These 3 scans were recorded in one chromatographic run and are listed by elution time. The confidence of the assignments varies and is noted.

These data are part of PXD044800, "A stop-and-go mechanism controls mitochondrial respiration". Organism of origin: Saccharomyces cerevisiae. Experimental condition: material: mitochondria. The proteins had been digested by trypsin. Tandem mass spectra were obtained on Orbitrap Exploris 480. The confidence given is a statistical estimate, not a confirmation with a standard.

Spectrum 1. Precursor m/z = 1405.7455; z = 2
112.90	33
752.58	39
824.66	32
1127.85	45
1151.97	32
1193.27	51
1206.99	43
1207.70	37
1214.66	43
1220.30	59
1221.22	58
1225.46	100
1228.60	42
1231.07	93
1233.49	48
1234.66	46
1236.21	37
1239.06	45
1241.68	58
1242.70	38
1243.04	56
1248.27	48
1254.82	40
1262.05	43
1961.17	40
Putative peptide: unassigned
Observed mass: 2809.476 Da

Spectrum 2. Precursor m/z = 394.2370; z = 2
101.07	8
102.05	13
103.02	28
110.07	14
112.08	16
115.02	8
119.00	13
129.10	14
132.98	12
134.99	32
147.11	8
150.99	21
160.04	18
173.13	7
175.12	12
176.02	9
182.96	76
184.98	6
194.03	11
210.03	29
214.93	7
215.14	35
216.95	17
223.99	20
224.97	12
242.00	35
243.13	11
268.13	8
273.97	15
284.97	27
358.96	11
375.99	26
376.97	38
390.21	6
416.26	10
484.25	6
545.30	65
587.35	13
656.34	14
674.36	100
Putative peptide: ISAQQLK
Est. probability: 0.30
Observed mass: 786.459 Da
Fragment annotation:
101.07 → Q immonium
129.10 → y1-H2O
147.11 → y1
173.13 → a2
587.35 → y5

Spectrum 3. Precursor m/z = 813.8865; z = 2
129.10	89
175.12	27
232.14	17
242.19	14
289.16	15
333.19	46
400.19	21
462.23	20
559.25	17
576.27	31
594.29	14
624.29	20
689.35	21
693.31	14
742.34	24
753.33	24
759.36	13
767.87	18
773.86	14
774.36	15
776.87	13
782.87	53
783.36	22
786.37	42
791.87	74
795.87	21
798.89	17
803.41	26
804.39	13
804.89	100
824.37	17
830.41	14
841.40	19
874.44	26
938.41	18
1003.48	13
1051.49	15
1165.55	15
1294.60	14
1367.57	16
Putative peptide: unknown
Observed mass: 1625.758 Da